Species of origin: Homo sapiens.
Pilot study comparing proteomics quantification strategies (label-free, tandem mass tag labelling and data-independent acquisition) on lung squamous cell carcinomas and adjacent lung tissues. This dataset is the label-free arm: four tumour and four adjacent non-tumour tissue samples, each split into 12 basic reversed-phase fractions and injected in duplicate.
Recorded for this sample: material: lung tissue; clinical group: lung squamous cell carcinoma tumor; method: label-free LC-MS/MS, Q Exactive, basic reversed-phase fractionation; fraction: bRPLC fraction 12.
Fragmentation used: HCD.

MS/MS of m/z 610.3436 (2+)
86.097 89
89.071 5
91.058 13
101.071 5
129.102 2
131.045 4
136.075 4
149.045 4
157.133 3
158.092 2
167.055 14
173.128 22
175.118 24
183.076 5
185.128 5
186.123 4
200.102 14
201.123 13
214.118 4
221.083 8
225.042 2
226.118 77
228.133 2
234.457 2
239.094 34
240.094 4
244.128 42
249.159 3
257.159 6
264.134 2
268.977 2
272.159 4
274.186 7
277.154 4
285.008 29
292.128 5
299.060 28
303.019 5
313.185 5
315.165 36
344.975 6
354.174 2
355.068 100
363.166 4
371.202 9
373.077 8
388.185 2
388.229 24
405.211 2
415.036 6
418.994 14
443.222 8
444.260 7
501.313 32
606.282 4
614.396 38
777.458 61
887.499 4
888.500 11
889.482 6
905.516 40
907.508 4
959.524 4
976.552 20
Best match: [Carbamyl]-SLAQYLINVR
Confidence: 99%
PTMs: carbamylation on the N-terminus
Chemical formula: C54H90N16O16
Monoisotopic mass: 1218.6721 Da
Precursor error: +0.5 ppm
Matched intensity: 62%
Protein match: Poly(rC)-binding protein 2 (PCBP2, Q15366)
Location: 345-354
Species: Homo sapiens
Precursor neutral mass: 1218.673 Da
Order not shown by the fragments: none
Peak assignments:
86.097 89 = imm(L/I)
89.071 5 = n/a
91.058 13 = n/a
101.071 5 = imm(Q)
129.102 2 = n/a
131.045 4 = b1
136.075 4 = imm(Y)
149.045 4 = n/a
157.133 3 = int(LA-CO)
158.092 2 = y1-NH3
167.055 14 = n/a
173.128 22 = n/a
175.118 24 = y1
183.076 5 = n/a
185.128 5 = int(LA)
186.123 4 = int(NV-CO)
200.102 14 = int(AQ)
201.123 13 = n/a
214.118 4 = int(NV)
221.083 8 = n/a
225.042 2 = n/a
226.118 77 = b2-H2O
228.133 2 = int(IN)
234.457 2 = n/a
239.094 34 = n/a
240.094 4 = n/a
244.128 42 = b2
249.159 3 = int(YL-CO)
257.159 6 = y2-NH3
264.134 2 = int(QY-CO)
268.977 2 = n/a
272.159 4 = n/a
274.186 7 = y2
277.154 4 = int(YL)
285.008 29 = n/a
292.128 5 = int(QY)
299.060 28 = n/a
303.019 5 = n/a
313.185 5 = int(LAQ)
315.165 36 = b3
344.975 6 = n/a
354.174 2 = n/a
355.068 100 = n/a
363.166 4 = int(AQY)
371.202 9 = y3-NH3
373.077 8 = n/a
388.185 2 = n/a
388.229 24 = y3
405.211 2 = int(QYL)
415.036 6 = n/a
418.994 14 = n/a
443.222 8 = b4
444.260 7 = n/a
501.313 32 = y4
606.282 4 = b5
614.396 38 = y5
777.458 61 = y6
887.499 4 = n/a
888.500 11 = n/a
889.482 6 = n/a
905.516 40 = y7
907.508 4 = n/a
959.524 4 = y8-NH3
976.552 20 = y8